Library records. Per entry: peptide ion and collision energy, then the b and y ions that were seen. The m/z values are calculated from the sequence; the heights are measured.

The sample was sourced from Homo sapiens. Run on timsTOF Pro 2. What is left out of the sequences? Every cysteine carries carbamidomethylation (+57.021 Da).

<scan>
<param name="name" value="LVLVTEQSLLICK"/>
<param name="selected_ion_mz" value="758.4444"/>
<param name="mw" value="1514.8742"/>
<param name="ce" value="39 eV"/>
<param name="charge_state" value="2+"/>
<moz>213.160 307.143 326.244 420.228 425.312 526.360 533.312 646.396 733.428 861.486 870.493 983.577 990.529 1091.577 1190.645 1303.729</moz>
<RelativeIntensity>60.2 100.0 68.4 91.7 10.5 17.3 51.1 49.6 70.7 36.1 36.8 15.8 49.6 36.1 49.6 42.8</RelativeIntensity>
<annotation>"b2" "y2" "b3" "y3" "b4" "b5" "y4" "y5" "y6" "y7" "b8" "b9" "y8" "y9" "y10" "y11"</annotation>
</scan>

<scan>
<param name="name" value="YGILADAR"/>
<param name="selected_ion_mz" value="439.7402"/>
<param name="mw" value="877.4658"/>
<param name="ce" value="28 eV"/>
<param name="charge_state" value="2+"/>
<moz>221.092 246.156 334.176 361.183 432.220 447.260 545.304 658.388 715.410</moz>
<RelativeIntensity>24.9 32.1 4.8 5.7 66.0 12.0 100.0 23.9 72.3</RelativeIntensity>
<annotation>"b2" "y2" "b3" "y3" "y4" "b4" "y5" "y6" "y7"</annotation>
</scan>

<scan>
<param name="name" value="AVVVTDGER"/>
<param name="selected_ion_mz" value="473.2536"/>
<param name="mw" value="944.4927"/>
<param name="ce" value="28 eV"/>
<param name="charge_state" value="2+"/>
<moz>270.181 361.183 476.210 577.258 676.326 775.394</moz>
<RelativeIntensity>18.5 62.9 62.1 95.2 100.0 80.7</RelativeIntensity>
<annotation>"b3" "y3" "y4" "y5" "y6" "y7"</annotation>
</scan>

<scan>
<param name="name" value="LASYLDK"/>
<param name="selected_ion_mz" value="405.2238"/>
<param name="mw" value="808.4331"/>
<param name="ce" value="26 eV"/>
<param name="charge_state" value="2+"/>
<moz>262.140 272.160 375.224 435.224 538.287 625.319 696.356</moz>
<RelativeIntensity>60.0 44.3 63.5 57.4 45.2 100.0 65.2</RelativeIntensity>
<annotation>"y2" "b3" "y3" "b4" "y4" "y5" "y6"</annotation>
</scan>

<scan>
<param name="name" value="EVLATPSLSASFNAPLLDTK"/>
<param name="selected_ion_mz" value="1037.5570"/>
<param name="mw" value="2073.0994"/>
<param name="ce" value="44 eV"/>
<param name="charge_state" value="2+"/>
<moz>342.202 363.187 413.239 476.271 514.287 686.408 698.372 757.445 811.456 871.488 898.488 1018.557 1056.557 1105.589 1176.626 1263.658 1317.668 1376.742 1463.774 1560.827 1598.842 1661.875</moz>
<RelativeIntensity>19.8 55.7 63.2 50.0 100.0 61.3 64.2 19.8 21.7 41.5 58.5 24.5 9.4 10.4 25.5 39.6 35.8 79.2 21.7 69.8 9.4 21.7</RelativeIntensity>
<annotation>"b3" "y3" "b4" "y4" "b5" "y6" "b7" "y7" "b8" "y8" "b9" "y9" "b11" "y10" "y11" "y12" "b13" "y13" "y14" "y15" "b16" "y16"</annotation>
</scan>

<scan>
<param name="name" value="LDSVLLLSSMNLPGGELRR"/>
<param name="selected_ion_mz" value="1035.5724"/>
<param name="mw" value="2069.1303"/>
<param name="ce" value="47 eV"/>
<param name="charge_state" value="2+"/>
<moz>415.219 528.303 754.471 897.526 1316.674</moz>
<RelativeIntensity>41.4 75.9 100.0 100.0 41.4</RelativeIntensity>
<annotation>"b4" "b5" "b7" "y8" "y12"</annotation>
</scan>

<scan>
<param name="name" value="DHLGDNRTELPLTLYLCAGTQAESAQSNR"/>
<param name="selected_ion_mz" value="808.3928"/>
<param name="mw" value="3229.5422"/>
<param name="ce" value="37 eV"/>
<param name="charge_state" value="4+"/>
<moz>376.194 504.252 519.734 538.226 546.257 575.290 576.276 624.802 662.322 681.344 731.868 788.410 791.364 862.401 869.942 990.460 1040.510 1121.052 1148.529 1151.544 1220.600 1361.681 1379.597</moz>
<RelativeIntensity>48.1 37.0 13.6 32.1 75.3 25.9 39.5 100.0 32.1 14.8 45.7 58.0 87.6 70.4 79.0 40.7 75.3 66.7 46.9 29.6 27.1 12.3 25.9</RelativeIntensity>
<annotation>"y3" "y4" "b9++" "b5" "y10++" "y5" "b10++" "b11++" "y6" "b12++" "b13++" "b14++" "y7" "y8" "b15++" "y9" "y19++" "b20++" "y11" "b10" "b22++" "b12" "y13"</annotation>
</scan>

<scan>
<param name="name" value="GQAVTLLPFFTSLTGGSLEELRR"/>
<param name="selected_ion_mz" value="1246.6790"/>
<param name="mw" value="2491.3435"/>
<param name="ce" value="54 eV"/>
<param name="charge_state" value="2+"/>
<moz>444.304 457.241 570.325 573.347 1074.598</moz>
<RelativeIntensity>78.8 31.2 100.0 40.0 50.0</RelativeIntensity>
<annotation>"y3" "b5" "b6" "y4" "b10"</annotation>
</scan>

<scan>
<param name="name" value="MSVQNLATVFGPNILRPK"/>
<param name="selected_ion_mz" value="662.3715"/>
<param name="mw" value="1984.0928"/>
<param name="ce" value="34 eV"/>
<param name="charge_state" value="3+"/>
<moz>318.148 400.267 419.269 446.207 447.780 513.351 521.314 560.250 621.372 626.435 656.890 673.334 740.478 770.454 834.483 837.531 845.419 894.552 1041.620 1140.689 1241.736 1312.774 1425.858</moz>
<RelativeIntensity>52.2 53.3 100.0 48.9 96.7 23.9 31.5 48.9 41.3 65.2 80.4 58.7 13.0 58.7 71.7 37.0 63.0 57.6 56.5 75.0 10.9 33.7 14.1</RelativeIntensity>
<annotation>"b3" "y3" "y7++" "b4" "y8++" "y4" "y9++" "b5" "y11++" "y5" "y12++" "b6" "y6" "y14++" "y15++" "y7" "b8" "y8" "y9" "y10" "y11" "y12" "y13"</annotation>
</scan>